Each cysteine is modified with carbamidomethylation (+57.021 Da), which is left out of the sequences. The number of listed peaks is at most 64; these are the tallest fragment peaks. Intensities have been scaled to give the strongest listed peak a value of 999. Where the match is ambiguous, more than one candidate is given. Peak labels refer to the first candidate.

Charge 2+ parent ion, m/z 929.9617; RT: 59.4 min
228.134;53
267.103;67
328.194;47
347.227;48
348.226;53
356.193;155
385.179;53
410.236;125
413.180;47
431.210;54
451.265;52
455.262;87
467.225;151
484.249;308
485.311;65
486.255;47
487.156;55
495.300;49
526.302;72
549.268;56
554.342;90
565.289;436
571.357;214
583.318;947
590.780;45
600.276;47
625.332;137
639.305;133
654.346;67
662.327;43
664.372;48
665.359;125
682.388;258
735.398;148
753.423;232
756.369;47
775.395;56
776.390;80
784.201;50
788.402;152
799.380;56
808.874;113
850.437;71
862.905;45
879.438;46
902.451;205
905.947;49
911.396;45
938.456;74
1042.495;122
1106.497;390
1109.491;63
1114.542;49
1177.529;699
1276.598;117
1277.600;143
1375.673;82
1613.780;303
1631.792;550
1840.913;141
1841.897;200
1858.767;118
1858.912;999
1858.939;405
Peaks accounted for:
mz,ion
347.227,y3
625.332,y5
788.402,y6
902.451,y7
1106.497,y9
1177.529,y10
1276.598,y11
1375.673,y12
1631.792,y14
228.134,b2
356.193,b3
484.249,b4
583.318,b5
682.388,b6
753.423,b7
1042.495,y9-CH4SO
1613.780,y14-H2O
467.225,b4-NH3
664.372,b6-H2O
665.359,b6-NH3
328.194,a3
1858.912,prec
385.179,internal QQQ
455.262,internal QQVV
1277.600,y11 isotope
Suggested sequence: VQQQVVAGM(ox)NYMFTVK, probability 99%
Molecular formula: C82H131N21O24S2
Calculated monoisotopic mass: 1857.9117 Da
Share of listed intensity explained: 64%
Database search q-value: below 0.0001
Precursor neutral mass: 1857.909 Da
Residues whose order the peaks leave open: V1-Q2, G8-M9, M12-F13, T14-K16

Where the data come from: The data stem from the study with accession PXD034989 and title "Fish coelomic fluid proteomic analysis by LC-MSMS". Proteolysis was carried out with trypsin. Analysis was carried out on timsTOF Pro.